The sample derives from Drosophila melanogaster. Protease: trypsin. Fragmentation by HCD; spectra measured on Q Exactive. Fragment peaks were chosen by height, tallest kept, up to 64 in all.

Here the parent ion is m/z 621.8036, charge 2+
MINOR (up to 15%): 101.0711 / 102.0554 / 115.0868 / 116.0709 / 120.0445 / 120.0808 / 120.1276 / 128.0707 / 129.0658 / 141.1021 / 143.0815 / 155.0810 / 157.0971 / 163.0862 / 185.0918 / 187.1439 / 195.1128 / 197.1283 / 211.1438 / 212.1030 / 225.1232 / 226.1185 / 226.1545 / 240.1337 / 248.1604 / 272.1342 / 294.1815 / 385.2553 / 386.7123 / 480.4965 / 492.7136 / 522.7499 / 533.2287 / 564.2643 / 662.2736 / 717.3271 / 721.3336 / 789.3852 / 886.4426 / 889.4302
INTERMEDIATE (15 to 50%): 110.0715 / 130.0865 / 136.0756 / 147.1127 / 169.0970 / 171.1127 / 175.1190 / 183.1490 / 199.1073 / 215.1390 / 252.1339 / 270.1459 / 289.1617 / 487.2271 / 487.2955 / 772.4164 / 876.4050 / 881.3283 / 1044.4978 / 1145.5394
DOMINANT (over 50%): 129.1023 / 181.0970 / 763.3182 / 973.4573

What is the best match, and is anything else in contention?
1. PTAPITEEDNR (prob. 99%)

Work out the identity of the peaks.
| m/z | ion |
|---|---|
| 102.06 | E immonium |
| 141.10 | internal AP-CO |
| 169.10 | internal AP |
| 171.11 | a2 |
| 175.12 | y1 |
| 181.10 | b2-H2O |
| 183.15 | internal PI-CO |
| 187.14 | internal IT-CO |
| 197.13 | internal IT-H2O |
| 199.11 | b2 |
| 211.14 | internal PI |
| 215.14 | internal IT |
| 252.13 | b3-H2O |
| 270.15 | b3 |
| 272.13 | y2-NH3 |
| 289.16 | y2 |
| 487.23 | y8^2 |
| 522.75 | y9^2 |
| 533.23 | y4 |
| 564.26 | y10-H2O^2 |
| 662.27 | y5 |
| 763.32 | y6 |
| 876.41 | y7 |
| 973.46 | y8 |
| 1044.50 | y9 |
| 1145.54 | y10 |

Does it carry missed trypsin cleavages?
None present.